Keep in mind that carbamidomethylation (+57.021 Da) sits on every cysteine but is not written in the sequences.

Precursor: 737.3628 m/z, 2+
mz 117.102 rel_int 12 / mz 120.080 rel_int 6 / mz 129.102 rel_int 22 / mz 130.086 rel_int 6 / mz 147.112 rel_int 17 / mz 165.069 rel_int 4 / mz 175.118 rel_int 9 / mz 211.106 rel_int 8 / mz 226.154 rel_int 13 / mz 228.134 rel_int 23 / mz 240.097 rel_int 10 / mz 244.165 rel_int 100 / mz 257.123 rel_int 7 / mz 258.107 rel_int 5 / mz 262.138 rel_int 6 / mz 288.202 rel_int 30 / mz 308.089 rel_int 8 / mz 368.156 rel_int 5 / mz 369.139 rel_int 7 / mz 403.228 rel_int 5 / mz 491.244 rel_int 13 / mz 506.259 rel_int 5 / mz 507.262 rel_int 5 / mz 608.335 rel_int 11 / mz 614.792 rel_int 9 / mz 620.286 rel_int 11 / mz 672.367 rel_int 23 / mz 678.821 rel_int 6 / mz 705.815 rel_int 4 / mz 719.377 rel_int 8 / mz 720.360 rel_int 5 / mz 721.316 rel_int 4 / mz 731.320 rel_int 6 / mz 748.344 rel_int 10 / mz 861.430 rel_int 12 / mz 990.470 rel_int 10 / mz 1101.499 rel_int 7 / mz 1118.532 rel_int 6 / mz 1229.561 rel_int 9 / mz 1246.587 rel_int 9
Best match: VQQQELQETQDK (prob. 99%)
Explained intensity: 40%
Bond coverage: 9 of 11
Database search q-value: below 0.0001
Source protein: Cytoplasmic polyadenylation element-binding protein 4b (cpeb4b, A0A0G2KYC0)
Precursor neutral mass: 1472.711 Da
Stretches of unproven order: V1-Q2, T9-Q10
Annotated peaks: y1 at 147.11 | y2 at 262.14 | y4 at 491.24 | y5 at 620.29 | y6 at 748.34 | y7 at 861.43 | y8 at 990.47 | y9 at 1118.53 | y10 at 1246.59 | b2 at 228.13 | y1-H2O at 129.10 | y1-NH3 at 130.09 | y6-NH3 at 731.32 | y9-NH3 at 1101.50 | y10-NH3 at 1229.56 | y10-H2O 2+ at 614.79 | y11-H2O 2+ at 678.82 | b2-NH3 at 211.11

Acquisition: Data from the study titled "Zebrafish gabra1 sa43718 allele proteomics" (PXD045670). The sample originates from Danio rerio. Sample details: material: whole brain homogenate. Proteolysis was carried out with trypsin. MS/MS acquired on Q Exactive.